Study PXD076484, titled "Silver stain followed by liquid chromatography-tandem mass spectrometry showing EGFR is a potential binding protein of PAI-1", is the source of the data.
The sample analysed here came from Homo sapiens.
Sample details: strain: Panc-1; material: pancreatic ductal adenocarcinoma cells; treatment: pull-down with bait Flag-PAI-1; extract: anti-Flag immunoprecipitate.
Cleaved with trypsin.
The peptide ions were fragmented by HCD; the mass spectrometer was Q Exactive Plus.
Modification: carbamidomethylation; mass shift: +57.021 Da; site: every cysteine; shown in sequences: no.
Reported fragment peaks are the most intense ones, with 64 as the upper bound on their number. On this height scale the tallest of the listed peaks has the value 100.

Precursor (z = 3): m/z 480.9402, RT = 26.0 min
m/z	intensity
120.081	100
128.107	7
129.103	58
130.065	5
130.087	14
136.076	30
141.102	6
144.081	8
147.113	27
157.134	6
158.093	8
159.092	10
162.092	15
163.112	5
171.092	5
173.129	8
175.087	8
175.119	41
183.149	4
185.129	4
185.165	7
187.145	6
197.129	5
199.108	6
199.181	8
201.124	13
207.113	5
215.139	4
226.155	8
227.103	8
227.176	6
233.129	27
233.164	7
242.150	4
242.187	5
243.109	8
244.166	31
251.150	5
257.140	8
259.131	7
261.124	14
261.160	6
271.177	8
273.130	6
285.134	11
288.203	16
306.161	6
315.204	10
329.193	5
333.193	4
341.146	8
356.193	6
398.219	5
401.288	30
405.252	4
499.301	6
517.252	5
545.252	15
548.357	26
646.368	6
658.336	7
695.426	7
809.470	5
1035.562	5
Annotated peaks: y1 +K = 147.113; y2 +P = 244.166; y3 +A = 315.204; b2 +[+26.0157]-AY = 261.124; b4 +FH = 545.252; b4^2 = 273.130; b5 +L = 658.336; y1-18 = 129.103; y1-17 = 130.087; y2-18 = 226.155; a2 = 233.129; int LNQ = 356.193; int FHL = 398.219; Imm-F = 120.081; Imm-Y = 136.076
Top hit: [+26.0157]-AYFHLLNQIAPK (prob. 0.85) / other (prob. 0.15)
Error: +4.3 ppm | Bonds covered: 6 of 11 | Observed mass: 1439.799 Da | Order taken from the database: A1-Y2, F3-H4, L6-I9